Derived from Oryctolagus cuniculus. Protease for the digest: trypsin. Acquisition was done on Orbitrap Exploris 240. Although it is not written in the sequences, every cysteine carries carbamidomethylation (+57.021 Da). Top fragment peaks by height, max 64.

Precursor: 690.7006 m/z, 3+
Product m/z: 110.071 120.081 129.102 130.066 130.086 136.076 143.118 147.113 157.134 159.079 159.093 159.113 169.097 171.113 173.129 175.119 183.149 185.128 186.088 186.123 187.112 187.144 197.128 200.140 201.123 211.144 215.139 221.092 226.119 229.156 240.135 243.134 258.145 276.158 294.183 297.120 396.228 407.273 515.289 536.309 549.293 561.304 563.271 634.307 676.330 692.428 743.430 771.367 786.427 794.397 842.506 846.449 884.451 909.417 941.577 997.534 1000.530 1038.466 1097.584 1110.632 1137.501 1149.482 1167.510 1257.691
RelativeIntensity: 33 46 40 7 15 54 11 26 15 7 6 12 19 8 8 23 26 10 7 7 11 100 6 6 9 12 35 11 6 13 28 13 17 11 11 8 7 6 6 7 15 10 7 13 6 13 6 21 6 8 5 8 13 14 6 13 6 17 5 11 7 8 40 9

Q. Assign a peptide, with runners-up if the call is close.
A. VSALEGQQFLLIHATADEK
Confidence: 99%
Other contenders: none found

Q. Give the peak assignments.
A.
| m/z | ion |
|---|---|
| 147.113 | y1+ |
| 276.158 | y2+ |
| 563.271 | y5+ |
| 634.307 | y6+ |
| 771.367 | y7+ |
| 884.451 | y8+ |
| 997.534 | y9+ |
| 1110.632 | y10+ |
| 1257.691 | y11+ |
| 258.145 | b3+ |
| 129.102 | y1-H2O+ |
| 130.086 | y1-NH3+ |
| 169.097 | b2-H2O+ |
| 240.135 | b3-H2O+ |
| 159.113 | a2+ |
| 110.071 | imm(H) |
| 120.081 | imm(F) |
Likely interfering peptide: TLEEDEEELFK [z=2] - b2+ 215.139, y2+ 294.183, y4+ 536.309, y6+ 794.397, y8+ 1038.466, y9+ 1167.510